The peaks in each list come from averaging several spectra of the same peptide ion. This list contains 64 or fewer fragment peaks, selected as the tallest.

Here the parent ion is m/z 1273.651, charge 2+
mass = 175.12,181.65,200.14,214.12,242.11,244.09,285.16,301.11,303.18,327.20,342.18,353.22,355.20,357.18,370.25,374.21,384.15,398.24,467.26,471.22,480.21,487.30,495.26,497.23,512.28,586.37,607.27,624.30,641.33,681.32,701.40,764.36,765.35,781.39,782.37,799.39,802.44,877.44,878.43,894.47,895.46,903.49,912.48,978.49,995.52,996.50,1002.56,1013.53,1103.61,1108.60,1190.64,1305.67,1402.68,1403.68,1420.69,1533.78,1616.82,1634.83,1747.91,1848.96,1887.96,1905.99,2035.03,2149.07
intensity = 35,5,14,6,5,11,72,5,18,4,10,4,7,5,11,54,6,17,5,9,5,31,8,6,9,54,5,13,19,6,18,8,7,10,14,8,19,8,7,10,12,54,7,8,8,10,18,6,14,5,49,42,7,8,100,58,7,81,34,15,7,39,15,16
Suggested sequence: AVNLNEGTLTLN(deam)DSTVTTDVIAQR (prob. 0.99)
Chemical formula: C106H180N30O42; Protein: Antigen 43 (flu, P39180); Location: 511-534; Taxon: Escherichia coli
Matched peaks: {"y13": 1420.69, "y15": 1634.83, "b3": 285.16, "y14": 1533.78, "y3": 374.21, "y5": 586.37, "y8": 903.49, "y11": 1190.64, "y12": 1305.67, "y18": 1905.99, "y1": 175.12, "y16": 1747.91, "y4": 487.30, "y7": 802.44, "b6": 641.33, "y6": 701.40, "y9": 1002.56, "y2": 303.18, "b4": 398.24, "y20": 2149.07, "y19": 2035.03, "y17": 1848.96, "y10": 1103.61, "b8-17": 782.37, "b6-17": 624.30, "b9-17": 895.46, "NE internal": 244.09, "a4": 370.25, "b8-18": 781.39, "b9-18": 894.47, "NLN internal": 342.18, "b10-17": 996.50, "b5": 512.28, "NLNE internal": 471.22, "b8": 799.39, "b10-18": 995.52, "y13-17": 1403.68, "b5-17": 495.26, "y15-18": 1616.82, "b9": 912.48, "y13-18": 1402.68, "y18-18": 1887.96, "b10": 1013.53, "b7-17": 681.32, "VN internal": 214.12, "LNE internal": 357.18, "b11-18": 1108.60, "NEG internal": 301.11, "VNL internal": 327.20}

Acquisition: The sample material stems from Escherichia coli. Fragmentation type: HCD.